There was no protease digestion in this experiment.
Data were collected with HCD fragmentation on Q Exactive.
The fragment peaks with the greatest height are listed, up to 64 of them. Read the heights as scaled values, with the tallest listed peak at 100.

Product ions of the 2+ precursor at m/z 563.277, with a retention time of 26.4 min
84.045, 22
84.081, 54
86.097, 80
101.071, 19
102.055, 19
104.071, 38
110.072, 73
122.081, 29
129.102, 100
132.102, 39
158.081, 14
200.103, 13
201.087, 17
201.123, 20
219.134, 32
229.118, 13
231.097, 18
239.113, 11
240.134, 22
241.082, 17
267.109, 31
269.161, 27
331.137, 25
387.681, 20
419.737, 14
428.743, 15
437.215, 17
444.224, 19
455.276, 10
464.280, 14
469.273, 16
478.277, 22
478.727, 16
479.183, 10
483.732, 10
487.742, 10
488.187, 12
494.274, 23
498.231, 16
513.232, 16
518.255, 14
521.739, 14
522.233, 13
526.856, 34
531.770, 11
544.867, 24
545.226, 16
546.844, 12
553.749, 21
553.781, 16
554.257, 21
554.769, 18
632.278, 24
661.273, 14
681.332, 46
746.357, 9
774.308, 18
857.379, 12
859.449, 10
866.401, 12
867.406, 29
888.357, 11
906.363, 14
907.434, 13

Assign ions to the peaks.
- Imm-L/I, 86.097
- Imm-H, 110.072
- y1, 132.102
- b2, 267.109
- y2, 269.161
- b5, 632.278
- y4, 494.274
- Imm-E-H2O, 84.045
- Imm-E, 102.055
- Imm-Q, 101.071
- a2, 239.113
- y7, 859.449
- y6, 746.357

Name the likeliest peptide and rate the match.
HEIHDPQHL (confident)

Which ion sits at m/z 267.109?
m/z 267.109 is b2: the first 2 residues (HE), charge 1+.